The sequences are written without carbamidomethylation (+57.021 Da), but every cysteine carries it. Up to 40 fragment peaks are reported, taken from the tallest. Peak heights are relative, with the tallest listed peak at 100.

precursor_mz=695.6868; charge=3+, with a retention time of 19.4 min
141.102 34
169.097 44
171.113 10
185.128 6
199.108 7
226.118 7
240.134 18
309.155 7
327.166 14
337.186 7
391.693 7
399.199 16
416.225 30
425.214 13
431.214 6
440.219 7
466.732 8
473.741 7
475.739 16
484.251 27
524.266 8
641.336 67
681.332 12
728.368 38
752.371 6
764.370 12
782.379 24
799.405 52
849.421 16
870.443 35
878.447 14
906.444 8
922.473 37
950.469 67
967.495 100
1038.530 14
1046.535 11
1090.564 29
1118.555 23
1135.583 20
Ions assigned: 141.102 int. PA-CO, 169.097 int. PA, 171.113 a_2, 199.108 b_2, 226.118 int. PQ, 240.134 int. APA, 327.166 int. PAAS, 337.186 int. PAPA, 391.693 b_8^2+, 399.199 y_4-NH3, 416.225 y_4, 431.214 b_9-H2O^2+, 440.219 b_9^2+, 466.732 b_10-H2O^2+, 475.739 b_10^2+, 484.251 y_10^2+, 524.266 b_11^2+, 641.336 y_6, 728.368 y_7, 764.370 b_8-H2O, 782.379 b_8, 799.405 y_8, 870.443 y_9, 922.473 a_10, 950.469 b_10, 967.495 y_10, 1038.530 y_11, 1090.564 a_12, 1118.555 b_12, 1135.583 y_12
Putative peptide: TPADRGPSPAPAPAASPQPGSR (99%)
Molecular formula: C88H141N29O30
Monoisotopic mass: 2084.0399 Da
Precursor error: -0.6 ppm

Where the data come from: The sample: run type: standard. Method used for fragmentation: HCD. No biological sample was used; the peptides were synthesised.